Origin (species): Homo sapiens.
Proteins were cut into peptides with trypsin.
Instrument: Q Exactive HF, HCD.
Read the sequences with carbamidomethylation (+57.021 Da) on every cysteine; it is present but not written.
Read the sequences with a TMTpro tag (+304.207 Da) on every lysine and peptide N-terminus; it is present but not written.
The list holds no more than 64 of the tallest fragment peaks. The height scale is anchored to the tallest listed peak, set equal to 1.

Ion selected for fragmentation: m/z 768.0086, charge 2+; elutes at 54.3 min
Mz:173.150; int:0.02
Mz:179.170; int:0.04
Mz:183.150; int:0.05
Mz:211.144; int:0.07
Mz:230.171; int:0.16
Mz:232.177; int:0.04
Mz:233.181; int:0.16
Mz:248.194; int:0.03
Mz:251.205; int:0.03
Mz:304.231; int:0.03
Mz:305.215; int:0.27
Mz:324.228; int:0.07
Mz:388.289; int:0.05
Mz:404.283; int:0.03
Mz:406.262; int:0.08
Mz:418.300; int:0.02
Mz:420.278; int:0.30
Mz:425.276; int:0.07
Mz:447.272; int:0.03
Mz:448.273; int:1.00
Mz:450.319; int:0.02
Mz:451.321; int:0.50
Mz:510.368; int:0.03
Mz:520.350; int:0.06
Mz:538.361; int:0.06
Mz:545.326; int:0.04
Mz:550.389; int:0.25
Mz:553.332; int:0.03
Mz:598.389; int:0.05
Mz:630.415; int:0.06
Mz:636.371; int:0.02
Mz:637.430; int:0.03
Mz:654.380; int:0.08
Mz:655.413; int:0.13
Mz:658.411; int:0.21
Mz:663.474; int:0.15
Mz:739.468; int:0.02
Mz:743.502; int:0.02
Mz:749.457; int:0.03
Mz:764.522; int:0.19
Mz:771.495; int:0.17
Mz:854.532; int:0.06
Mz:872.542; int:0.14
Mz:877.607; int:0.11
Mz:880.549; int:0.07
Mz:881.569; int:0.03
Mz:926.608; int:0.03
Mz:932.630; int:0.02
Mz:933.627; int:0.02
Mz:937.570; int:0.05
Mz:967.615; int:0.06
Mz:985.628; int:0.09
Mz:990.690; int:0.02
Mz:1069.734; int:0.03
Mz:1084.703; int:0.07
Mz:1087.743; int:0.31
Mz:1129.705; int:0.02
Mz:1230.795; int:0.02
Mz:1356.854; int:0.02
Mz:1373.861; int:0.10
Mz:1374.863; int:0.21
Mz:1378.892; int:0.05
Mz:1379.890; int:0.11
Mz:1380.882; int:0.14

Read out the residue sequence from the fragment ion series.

The neutral mass calculated from the precursor m/z 768.0086 and charge 2+ is 1534.003 Da.

y ladder, read from the C-terminal end, beginning with water plus a proton (19.018):
y1 451.321: +432.303 = K(+304.21)
y2 550.389: +99.068 = V
y3 663.474: +113.085 = L/I
y4 764.522: +101.048 = T
y5 877.607: +113.085 = L/I
y6 990.690: +113.083 = L/I
y7 1087.743: +97.053 = P
Going from the last y ion to the whole peptide (MH+): 447.27 = E(+14.02) with the terminal +304.21

b series, N-terminal residue first, counted from a proton (1.007):
b1 448.273: +447.266 = E(+14.02) with the terminal +304.21
b2 545.326: +97.053 = P
b3 658.411: +113.085 = L/I
b4 771.495: +113.084 = L/I
b5 872.542: +101.047 = T
b6 985.628: +113.086 = L/I
b7 1084.703: +99.075 = V
From the end of the b ladder to the whole peptide (MH+, less water): 432.30 = K(+304.21)

Record: peptide E[Methyl]PLLTLVK, matched; mass 1533.999 Da, calculated. Note that the steps do not separate L from I.

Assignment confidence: fairly confident, 90%
Assigned peaks:
m/z 183.150: internal PL-CO
m/z 211.144: internal PL
m/z 305.215: intact tag
m/z 324.228: internal PLL
m/z 420.278: a1
m/z 425.276: internal PLLT
m/z 448.273: b1
m/z 451.321: y1
m/z 538.361: internal PLLTL
m/z 545.326: b2
m/z 550.389: y2
m/z 630.415: a3
m/z 637.430: internal PLLTLV
m/z 658.411: b3
m/z 663.474: y3
m/z 743.502: a4
m/z 764.522: y4
m/z 771.495: b4
m/z 854.532: b5-H2O
m/z 872.542: b5
m/z 877.607: y5
m/z 967.615: b6-H2O
m/z 985.628: b6
m/z 990.690: y6
m/z 1069.734: y7-H2O
m/z 1084.703: b7
m/z 1087.743: y7